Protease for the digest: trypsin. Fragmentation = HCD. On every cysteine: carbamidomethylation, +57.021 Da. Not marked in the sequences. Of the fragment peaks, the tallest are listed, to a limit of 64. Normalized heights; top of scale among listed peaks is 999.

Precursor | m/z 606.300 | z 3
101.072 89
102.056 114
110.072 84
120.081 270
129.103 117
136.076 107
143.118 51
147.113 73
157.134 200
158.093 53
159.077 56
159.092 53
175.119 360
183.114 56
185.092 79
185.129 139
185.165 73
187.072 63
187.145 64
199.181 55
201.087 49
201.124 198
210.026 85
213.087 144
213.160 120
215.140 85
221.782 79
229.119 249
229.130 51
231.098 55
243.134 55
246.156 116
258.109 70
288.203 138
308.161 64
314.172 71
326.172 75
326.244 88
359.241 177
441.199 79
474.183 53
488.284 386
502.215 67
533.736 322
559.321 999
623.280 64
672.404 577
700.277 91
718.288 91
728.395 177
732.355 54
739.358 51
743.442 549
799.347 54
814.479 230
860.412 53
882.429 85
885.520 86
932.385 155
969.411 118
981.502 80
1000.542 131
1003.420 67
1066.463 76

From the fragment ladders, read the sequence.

A precursor at m/z 606.300 with charge 3+ means a neutral mass of 1815.878 Da.

y-ion series, C-terminus onward, starting at 19.018 (water plus a proton):
y1 175.119: +156.101 = R
y2 246.156: +71.037 = A
y3 359.241: +113.085 = L/I
y4 488.284: +129.043 = E
y5 559.321: +71.037 = A
y6 672.404: +113.083 = L/I
y7 743.442: +71.038 = A
y8 814.479: +71.037 = A
y9 885.520: +71.041 = A
y10 1000.542: +115.022 = D
Last y ion to whole peptide (MH+): 816.34 = residues not identified by this step

Here is the b series, read from the N-terminus and starting from a proton (1.007):
b2 231.098: +230.091 = a gap, perhaps E + T, or M + V
b? 718.288: +487.190 = residues not identified by this step
b? 932.385: +214.097 = a gap, perhaps D + V
b? 1003.420: +71.035 = A

From b 718.288, y 1000.542 and the neutral mass: 99.06 = V

Result: (230.091 Da)(487.190 Da)VDAAALAELAR, incomplete where a mass is shown. L is written for L/I.

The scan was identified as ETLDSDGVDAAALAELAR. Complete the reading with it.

The gap of 230.091 is ET, calculated 230.090.
The gap of 487.190 is LDSDG, calculated 487.191.
The whole peptide comes to 1815.885 Da, against 1815.878 measured.

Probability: 99%
Matched peaks:
559.321 y5
672.404 y6
743.442 y7
488.284 y4
175.119 y1
229.119 int. LD
814.479 y8
157.134 int. AL-CO
201.124 int. LD-CO
359.241 y3
932.385 b9
213.087 b2-H2O
185.129 int. AL
1000.542 y10
246.156 y2
102.056 a1
700.277 b7-H2O
718.288 b7
885.520 y9
215.140 int. TL
441.199 b4-H2O
326.172 b3-H2O
314.172 int. LAE
258.109 int. DAA
1003.420 b10
187.145 int. TL-CO
187.072 int. DA
159.077 int. DA-CO
231.098 b2
243.134 int. EL
799.347 b8-H2O
158.093 y1-NH3
229.130 y2-NH3
201.087 int. AE